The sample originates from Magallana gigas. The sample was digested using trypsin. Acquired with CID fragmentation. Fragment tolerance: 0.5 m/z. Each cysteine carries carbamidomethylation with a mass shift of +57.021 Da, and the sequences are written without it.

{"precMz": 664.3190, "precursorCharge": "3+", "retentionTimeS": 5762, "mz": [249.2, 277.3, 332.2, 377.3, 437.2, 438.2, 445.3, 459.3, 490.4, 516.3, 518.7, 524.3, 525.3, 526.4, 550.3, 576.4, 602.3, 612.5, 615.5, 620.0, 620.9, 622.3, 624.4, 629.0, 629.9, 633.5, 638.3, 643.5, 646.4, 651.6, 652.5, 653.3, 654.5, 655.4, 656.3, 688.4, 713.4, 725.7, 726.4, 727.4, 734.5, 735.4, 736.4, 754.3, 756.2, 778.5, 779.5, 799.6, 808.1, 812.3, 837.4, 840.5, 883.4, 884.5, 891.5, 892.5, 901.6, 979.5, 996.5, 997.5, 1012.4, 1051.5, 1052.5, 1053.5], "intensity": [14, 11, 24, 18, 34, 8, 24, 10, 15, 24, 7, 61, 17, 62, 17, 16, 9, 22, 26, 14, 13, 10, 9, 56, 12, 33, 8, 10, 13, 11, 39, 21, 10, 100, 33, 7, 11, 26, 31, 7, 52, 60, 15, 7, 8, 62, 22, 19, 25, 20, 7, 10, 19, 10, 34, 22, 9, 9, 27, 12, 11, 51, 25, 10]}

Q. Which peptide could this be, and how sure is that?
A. IQNHELPFGDNAMFTTR
Reliability: confident

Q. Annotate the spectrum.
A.
y5+ 655.4
y4+ 524.3
b6+ 735.4
y11++ 629.0
b13++ 734.5
b11++ 633.5
y5+ 13C 656.3
y6+ 726.4
b14++ 808.1
y3+ 377.3
y4+ 13C 525.3
b10++ 576.4
b8++ 490.4
b6+ 13C 736.4
y9+ 1012.4
y7+ 840.5
b5+ 622.3
b8+ 979.5
b11-H2O++ 624.4
y6+ 13C 727.4
b9++ 518.7

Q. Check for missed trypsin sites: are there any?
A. Zero.

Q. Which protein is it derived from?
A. Glycosyltransferase 2-like domain-containing protein (A0A8W8LL96), residues 402 to 418; number of other genes with the same peptide: 3.

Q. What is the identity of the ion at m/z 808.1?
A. Peak at m/z 808.1, assigned b14++: the first 14 residues (IQNHELPFGDNAMF), charge 2+.